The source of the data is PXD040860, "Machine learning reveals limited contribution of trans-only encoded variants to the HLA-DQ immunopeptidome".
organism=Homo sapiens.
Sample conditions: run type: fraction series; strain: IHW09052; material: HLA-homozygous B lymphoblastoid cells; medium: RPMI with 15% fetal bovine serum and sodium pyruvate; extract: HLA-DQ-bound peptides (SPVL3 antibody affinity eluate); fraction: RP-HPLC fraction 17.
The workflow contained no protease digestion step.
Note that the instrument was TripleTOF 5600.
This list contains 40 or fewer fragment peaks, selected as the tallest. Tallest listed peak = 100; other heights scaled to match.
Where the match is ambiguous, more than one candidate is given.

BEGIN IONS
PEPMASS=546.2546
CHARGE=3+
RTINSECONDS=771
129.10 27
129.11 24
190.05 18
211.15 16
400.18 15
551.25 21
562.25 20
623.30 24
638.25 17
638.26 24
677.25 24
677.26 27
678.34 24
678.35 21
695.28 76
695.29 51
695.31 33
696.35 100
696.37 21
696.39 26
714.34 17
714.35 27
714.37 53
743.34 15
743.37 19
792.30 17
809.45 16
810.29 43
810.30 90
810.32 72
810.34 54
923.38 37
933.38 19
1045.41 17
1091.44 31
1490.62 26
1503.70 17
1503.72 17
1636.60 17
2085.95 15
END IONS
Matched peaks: 211.15 (b2), 638.26 (y6), 695.28 (y7), 696.35 (b7-18), 714.37 (b7), 743.37 (b15-18^2), 792.30 (y8-18), 809.45 (b8-18), 810.32 (y8), 923.38 (y9), 1503.72 (b15)
Leading candidate: LPVDSTTLDGSKSSDD
Confidence: 90%
Close rivals: nothing close
Modified residues: none; Monoisotopic mass: 1635.7475 Da; Share of listed intensity explained: 36%; Stretches of unproven order: L1-P2, V3-T7, S11-D15